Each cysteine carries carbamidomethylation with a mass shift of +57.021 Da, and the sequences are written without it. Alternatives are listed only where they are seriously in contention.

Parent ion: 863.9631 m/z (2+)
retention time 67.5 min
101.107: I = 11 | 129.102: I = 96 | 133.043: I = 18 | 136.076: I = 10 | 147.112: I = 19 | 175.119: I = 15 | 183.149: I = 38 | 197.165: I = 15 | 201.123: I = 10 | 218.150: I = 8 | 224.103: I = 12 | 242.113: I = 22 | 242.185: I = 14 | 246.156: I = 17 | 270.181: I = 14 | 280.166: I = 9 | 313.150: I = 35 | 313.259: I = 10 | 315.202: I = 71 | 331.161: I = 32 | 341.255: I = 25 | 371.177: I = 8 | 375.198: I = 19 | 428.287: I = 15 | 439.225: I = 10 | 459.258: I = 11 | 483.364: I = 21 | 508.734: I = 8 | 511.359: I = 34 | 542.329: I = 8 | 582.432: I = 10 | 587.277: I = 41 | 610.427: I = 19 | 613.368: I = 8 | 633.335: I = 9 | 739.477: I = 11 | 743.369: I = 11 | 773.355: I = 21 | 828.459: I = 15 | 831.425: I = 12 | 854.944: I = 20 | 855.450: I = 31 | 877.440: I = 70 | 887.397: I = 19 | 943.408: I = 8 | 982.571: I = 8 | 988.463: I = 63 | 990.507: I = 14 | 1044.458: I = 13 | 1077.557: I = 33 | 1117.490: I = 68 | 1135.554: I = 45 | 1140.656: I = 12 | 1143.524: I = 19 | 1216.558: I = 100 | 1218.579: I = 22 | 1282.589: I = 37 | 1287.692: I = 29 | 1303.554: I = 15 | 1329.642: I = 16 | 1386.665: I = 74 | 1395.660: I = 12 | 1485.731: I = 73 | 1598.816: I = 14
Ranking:
1. KIVGIVETNWPDEAR | 99%
Elemental formula: C77H123N21O24
Calculated mass: 1725.9050 Da
Precursor mass error: +3.9 ppm
Stretches of unproven order: P11-D12
Peaks accounted for:
101.107: I = 11 a1 | 129.102: I = 96 unknown | 133.043: I = 18 unknown | 136.076: I = 10 unknown | 147.112: I = 19 unknown | 175.119: I = 15 y1 | 183.149: I = 38 unknown | 197.165: I = 15 unknown | 201.123: I = 10 unknown | 218.150: I = 8 unknown | 224.103: I = 12 unknown | 242.113: I = 22 unknown | 242.185: I = 14 b2 | 246.156: I = 17 y2 | 270.181: I = 14 internal-IVG | 280.166: I = 9 unknown | 313.150: I = 35 unknown | 313.259: I = 10 a3 | 315.202: I = 71 unknown | 331.161: I = 32 unknown | 341.255: I = 25 b3 | 371.177: I = 8 unknown | 375.198: I = 19 y3 | 428.287: I = 15 unknown | 439.225: I = 10 unknown | 459.258: I = 11 unknown | 483.364: I = 21 a5 | 508.734: I = 8 unknown | 511.359: I = 34 b5 | 542.329: I = 8 unknown | 582.432: I = 10 a6 | 587.277: I = 41 y5 | 610.427: I = 19 b6 | 613.368: I = 8 unknown | 633.335: I = 9 unknown | 739.477: I = 11 b7 | 743.369: I = 11 y13^2+ | 773.355: I = 21 y6 | 828.459: I = 15 unknown | 831.425: I = 12 unknown | 854.944: I = 20 unknown | 855.450: I = 31 precursor-NH3^2+ | 877.440: I = 70 unknown | 887.397: I = 19 y7 | 943.408: I = 8 unknown | 982.571: I = 8 unknown | 988.463: I = 63 unknown | 990.507: I = 14 unknown | 1044.458: I = 13 unknown | 1077.557: I = 33 unknown | 1117.490: I = 68 y9 | 1135.554: I = 45 unknown | 1140.656: I = 12 unknown | 1143.524: I = 19 unknown | 1216.558: I = 100 y10 | 1218.579: I = 22 unknown | 1282.589: I = 37 unknown | 1287.692: I = 29 unknown | 1303.554: I = 15 unknown | 1329.642: I = 16 y11 | 1386.665: I = 74 y12 | 1395.660: I = 12 unknown | 1485.731: I = 73 y13 | 1598.816: I = 14 y14
Probably co-isolated: GTTAIM[Oxidation]FCNTANLPAK [z=2] - y1 147.112, y2 218.150, y3 315.202, b4 331.161, y4 428.287, y5 542.329, y6 613.368, y8 828.459, y10 1135.554, y11 1282.589

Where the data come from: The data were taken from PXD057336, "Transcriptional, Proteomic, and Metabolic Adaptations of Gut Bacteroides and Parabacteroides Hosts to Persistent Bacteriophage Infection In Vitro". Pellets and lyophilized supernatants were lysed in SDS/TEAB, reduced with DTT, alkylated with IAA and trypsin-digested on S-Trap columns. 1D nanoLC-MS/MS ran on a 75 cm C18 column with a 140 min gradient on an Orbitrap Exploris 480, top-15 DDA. The digest was prepared with trypsin. The spectra come from Orbitrap Exploris 480, and fragmentation was by HCD.